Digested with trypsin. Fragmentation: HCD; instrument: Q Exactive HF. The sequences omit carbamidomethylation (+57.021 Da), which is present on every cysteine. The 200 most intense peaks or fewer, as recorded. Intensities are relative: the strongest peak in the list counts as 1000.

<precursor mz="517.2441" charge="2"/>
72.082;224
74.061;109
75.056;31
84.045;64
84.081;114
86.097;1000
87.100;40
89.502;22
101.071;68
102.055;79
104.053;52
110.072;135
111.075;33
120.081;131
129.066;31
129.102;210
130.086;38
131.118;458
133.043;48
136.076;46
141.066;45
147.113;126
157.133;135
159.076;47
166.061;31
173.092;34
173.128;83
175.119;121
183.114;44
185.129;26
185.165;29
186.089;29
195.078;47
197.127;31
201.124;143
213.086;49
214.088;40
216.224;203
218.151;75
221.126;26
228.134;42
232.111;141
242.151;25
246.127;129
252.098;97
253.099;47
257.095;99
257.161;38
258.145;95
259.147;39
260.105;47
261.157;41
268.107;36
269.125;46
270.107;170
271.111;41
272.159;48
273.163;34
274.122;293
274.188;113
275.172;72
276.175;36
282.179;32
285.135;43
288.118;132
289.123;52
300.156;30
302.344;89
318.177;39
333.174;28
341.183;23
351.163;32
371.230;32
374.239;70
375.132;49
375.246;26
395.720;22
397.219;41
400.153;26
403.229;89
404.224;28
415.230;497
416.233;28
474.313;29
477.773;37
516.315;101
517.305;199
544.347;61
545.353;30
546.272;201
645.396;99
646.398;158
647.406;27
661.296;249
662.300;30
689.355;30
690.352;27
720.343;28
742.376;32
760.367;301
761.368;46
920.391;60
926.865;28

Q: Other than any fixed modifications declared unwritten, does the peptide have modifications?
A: No, none.

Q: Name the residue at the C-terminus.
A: Lysine [K].

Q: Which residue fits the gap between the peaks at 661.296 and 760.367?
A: The gap comes to 99.071. The residue that fits is valine (V), residue mass 99.068.

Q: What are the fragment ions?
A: 147.113 y1 | 261.157 y3 | 318.177 y4 | 415.230 y5 | 546.272 y6 | 661.296 y7 | 760.367 y8 | 920.391 y9 | 274.122 b2 | 129.102 y1-18 | 130.086 y1-17 | 246.127 a2 | 269.125 int. PGGG | 375.132 int. CVD | 72.082 imm V | 84.081 imm K-17 | 86.097 imm L/I | 104.053 imm M | 133.043 imm C(cam) | 87.100 imm L/I iso1 | 416.233 y5 iso1 | 662.300 y7 iso1 | 761.368 y8 iso1

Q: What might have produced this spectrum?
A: LCVDMPGGGK
Assignment confidence: 0.99

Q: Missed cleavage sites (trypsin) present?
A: None.

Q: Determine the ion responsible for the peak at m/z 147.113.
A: Ion y1 is the peak at m/z 147.113: the last residue (K), charge 1+.

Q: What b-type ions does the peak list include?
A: b2.

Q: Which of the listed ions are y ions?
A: y1, y3, y4, y5, y6, y7, y8 and y9.